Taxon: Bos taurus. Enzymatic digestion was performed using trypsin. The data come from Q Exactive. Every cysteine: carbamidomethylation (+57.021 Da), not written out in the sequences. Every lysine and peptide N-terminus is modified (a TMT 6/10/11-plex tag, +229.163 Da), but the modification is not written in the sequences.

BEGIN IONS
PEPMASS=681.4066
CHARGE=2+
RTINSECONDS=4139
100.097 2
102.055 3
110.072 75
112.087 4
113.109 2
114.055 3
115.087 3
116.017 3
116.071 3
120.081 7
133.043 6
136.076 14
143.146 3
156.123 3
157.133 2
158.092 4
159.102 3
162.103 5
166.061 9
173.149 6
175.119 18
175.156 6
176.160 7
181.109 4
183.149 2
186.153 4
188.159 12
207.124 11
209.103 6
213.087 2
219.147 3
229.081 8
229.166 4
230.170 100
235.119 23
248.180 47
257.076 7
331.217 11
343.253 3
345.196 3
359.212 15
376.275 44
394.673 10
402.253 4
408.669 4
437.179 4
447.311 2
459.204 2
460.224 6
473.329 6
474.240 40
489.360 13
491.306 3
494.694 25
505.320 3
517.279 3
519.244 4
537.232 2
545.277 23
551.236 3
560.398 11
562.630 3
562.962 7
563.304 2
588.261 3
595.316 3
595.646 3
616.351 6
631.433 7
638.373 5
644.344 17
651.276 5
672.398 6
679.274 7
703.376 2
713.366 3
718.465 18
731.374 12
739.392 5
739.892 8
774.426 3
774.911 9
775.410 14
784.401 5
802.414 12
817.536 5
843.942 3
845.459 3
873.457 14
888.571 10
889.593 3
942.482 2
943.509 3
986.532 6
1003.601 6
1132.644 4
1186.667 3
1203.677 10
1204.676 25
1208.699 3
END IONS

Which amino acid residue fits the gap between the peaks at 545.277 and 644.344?
Spacing 99.067 -> valine (V), residue mass 99.068.

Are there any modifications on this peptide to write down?
None to report.

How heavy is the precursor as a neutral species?
1360.799 Da. Working: subtract the proton mass 1.00728 from the m/z, then multiply by 2.

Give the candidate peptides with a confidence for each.
1. EDAVSAALK (99%)

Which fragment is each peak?
376.28 → y(1)
489.36 → y(2)
560.40 → y(3)
631.43 → y(4)
718.47 → y(5)
817.54 → y(6)
888.57 → y(7)
1003.60 → y(8)
359.21 → b(1)
474.24 → b(2)
545.28 → b(3)
644.34 → b(4)
731.37 → b(5)
802.41 → b(6)
873.46 → b(7)
986.53 → b(8)
713.37 → b(5)-H2O
784.40 → b(6)-H2O
331.22 → a(1)
517.28 → a(3)
616.35 → a(4)
845.46 → a(7)
672.40 → p-H2O 2+
102.06 → Imm-E
230.17 → cleaved tag

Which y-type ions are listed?
y1, y2, y3, y4, y5, y6, y7 and y8.

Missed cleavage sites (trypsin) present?
Missed cleavages: none.

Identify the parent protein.
Lumican (LUM, Q05443), residues 177 to 185.